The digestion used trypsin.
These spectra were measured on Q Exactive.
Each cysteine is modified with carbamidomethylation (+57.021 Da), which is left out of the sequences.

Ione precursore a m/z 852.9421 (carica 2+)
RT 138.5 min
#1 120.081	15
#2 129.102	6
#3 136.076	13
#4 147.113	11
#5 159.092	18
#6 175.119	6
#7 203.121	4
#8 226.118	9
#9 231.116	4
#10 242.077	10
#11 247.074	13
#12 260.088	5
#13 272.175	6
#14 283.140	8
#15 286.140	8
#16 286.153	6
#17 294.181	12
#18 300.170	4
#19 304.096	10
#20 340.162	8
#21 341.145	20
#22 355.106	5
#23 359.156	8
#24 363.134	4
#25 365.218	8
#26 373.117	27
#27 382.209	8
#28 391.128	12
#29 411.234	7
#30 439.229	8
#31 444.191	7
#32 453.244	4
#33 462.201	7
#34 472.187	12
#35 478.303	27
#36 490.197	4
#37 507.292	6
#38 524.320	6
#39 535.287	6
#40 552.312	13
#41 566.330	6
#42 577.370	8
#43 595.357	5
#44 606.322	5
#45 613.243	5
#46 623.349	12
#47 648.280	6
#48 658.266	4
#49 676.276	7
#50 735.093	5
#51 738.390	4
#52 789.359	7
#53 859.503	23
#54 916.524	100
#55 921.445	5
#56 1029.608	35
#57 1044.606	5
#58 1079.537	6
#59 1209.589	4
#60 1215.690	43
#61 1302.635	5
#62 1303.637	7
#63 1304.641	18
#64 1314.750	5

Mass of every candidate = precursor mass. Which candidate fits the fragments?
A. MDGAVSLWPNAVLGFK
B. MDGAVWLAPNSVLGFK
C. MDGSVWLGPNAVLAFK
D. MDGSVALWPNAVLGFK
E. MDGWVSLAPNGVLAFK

C; MDGSVWLGPNAVLAFK. Matched b and y ions: 4 for A, 4 for B, 16 for C, 8 for D and 12 for E.

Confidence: 99%
Peak identities: 120.081: immonium F, 129.102: y1-H2O, 147.113: y1, 159.092: immonium W, 242.077: internal DGS-H2O, 247.074: b2, 260.088: internal DGS, 272.175: internal WL-CO, 283.140: internal PNA, 286.153: internal VW, 294.181: y2, 300.170: internal WL, 304.096: b3, 340.162: internal GPNA, 359.156: internal DGSV, 363.134: a4, 365.218: y3, 373.117: b4-H2O, 382.209: internal LGPN, 391.128: b4, 462.201: a5, 472.187: b5-H2O, 478.303: y4, 490.197: b5, 566.330: internal PNAVLA, 577.370: y5, 648.280: a6, 658.266: b6-H2O, 676.276: b6, 789.359: b7, 859.503: y8, 916.524: y9, 1029.608: y10, 1215.690: y11, 1314.750: y12